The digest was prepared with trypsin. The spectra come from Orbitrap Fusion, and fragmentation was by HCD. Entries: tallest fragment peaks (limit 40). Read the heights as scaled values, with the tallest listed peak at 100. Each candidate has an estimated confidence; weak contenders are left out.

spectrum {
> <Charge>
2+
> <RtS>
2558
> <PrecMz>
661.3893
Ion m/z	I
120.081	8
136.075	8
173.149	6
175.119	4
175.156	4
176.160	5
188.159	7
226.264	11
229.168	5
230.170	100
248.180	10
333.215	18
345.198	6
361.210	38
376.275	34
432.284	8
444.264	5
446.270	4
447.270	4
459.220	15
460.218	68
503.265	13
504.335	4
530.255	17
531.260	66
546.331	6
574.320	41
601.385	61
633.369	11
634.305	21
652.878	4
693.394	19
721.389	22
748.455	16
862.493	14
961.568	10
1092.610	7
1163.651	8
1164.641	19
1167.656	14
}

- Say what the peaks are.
  376.275 → y1 +K(tmt)
504.335 → y2 +Q
601.385 → y3 +P
748.455 → y4 +F
862.493 → y5 +N
961.568 → y6 +V
361.210 → b1 +(tmt)-M
574.320 → b3 +VN
721.389 → b4 +F
333.215 → a1
432.284 → a2
546.331 → a3
693.394 → a4
652.878 → precursor-17^2
120.081 → imm F
230.170 → intact tag

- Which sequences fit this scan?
  1. (tmt)-MVNFPQK(tmt) [near certain]

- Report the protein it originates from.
  Protein YIPF3 (YIPF3, Q9GZM5), residues 142 to 148.